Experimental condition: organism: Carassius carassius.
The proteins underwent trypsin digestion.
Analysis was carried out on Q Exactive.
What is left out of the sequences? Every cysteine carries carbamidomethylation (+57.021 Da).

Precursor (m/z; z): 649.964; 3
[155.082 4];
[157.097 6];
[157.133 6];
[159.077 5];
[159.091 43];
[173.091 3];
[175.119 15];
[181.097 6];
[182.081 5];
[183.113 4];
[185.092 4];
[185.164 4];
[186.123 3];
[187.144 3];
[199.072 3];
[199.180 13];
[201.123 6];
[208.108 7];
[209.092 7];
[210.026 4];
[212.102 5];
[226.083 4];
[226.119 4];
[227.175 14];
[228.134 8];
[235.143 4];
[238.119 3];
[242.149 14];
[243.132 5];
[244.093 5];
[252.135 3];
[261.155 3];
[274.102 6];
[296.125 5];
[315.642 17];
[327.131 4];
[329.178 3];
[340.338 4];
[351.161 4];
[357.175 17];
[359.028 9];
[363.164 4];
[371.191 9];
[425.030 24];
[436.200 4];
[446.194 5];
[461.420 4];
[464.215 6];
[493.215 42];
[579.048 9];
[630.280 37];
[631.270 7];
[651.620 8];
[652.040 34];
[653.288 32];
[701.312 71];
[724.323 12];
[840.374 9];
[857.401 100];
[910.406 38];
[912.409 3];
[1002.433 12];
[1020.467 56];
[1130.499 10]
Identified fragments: 175.119 -> y1, 436.200 -> y3, 493.215 -> y4, 630.280 -> y5, 315.642 -> y5^2, 701.312 -> y6, 351.161 -> y6^2, 857.401 -> y8, 1020.467 -> y9, 910.406 -> y17^2, 226.119 -> b2, 840.374 -> y8-NH3, 208.108 -> b2-H2O, 209.092 -> b2-NH3, 653.288 -> b7-H2O, 724.323 -> b8-H2O, 1130.499 -> b11-H2O, 155.082 -> int(AT-H2O), 157.097 -> int(GV), 159.077 -> int(TG), 173.091 -> int(AT), 228.134 -> int(GVA), 244.093 -> int(GDA), 274.102 -> int(TGD), 371.191 -> int(PATT), 159.091 -> immonium W
Rank 1: QPATTGDAWYGVAHGCTR
P(correct): 99%
Molecular formula: C83H122N26O27S
Explained intensity: 67%
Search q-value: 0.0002
Measured neutral mass: 1946.870 Da